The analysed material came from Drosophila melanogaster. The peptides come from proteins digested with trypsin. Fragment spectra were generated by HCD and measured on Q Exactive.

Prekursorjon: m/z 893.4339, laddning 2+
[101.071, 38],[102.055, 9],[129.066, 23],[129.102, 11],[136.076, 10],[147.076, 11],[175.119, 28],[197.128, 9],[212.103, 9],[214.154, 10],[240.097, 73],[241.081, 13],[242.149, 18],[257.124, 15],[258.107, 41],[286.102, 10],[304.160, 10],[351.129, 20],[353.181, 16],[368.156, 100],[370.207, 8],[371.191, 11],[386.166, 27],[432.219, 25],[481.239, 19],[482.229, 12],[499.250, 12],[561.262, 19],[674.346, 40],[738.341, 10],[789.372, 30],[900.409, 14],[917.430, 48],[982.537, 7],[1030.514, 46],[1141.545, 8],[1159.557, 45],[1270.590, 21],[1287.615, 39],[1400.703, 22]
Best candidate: EQQLQEIQDLEQER, 99%
Molecular formula: C73H120N22O30
Monoisotopic mass: 1784.8541 Da
Error: -0.5 ppm
Matched intensity: 87%
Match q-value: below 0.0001
Protein: Nuclear pore complex protein Nup88 (mbo, Q9GYU8)
Residues: 559-572
Taxon: Drosophila melanogaster
Observed mass: 1784.853 Da
Stretches of unproven order: E1-Q2
Marked peaks:
[101.071, 38] imm Q,[102.055, 9] a1,[129.066, 23] none,[129.102, 11] none,[136.076, 10] none,[147.076, 11] none,[175.119, 28] y1,[197.128, 9] none,[212.103, 9] none,[214.154, 10] QL-CO internal,[240.097, 73] b2-H2O,[241.081, 13] b2-NH3,[242.149, 18] QL internal,[257.124, 15] QQ internal,[258.107, 41] b2,[286.102, 10] none,[304.160, 10] y2,[351.129, 20] none,[353.181, 16] LQE-H2O internal,[368.156, 100] b3-H2O,[370.207, 8] QQL internal,[371.191, 11] LQE internal,[386.166, 27] b3,[432.219, 25] y3,[481.239, 19] b4-H2O,[482.229, 12] none,[499.250, 12] b4,[561.262, 19] y4,[674.346, 40] y5,[738.341, 10] b6-H2O,[789.372, 30] y6,[900.409, 14] y7-NH3,[917.430, 48] y7,[982.537, 7] none,[1030.514, 46] y8,[1141.545, 8] y9-H2O,[1159.557, 45] y9,[1270.590, 21] y10-NH3,[1287.615, 39] y10,[1400.703, 22] y11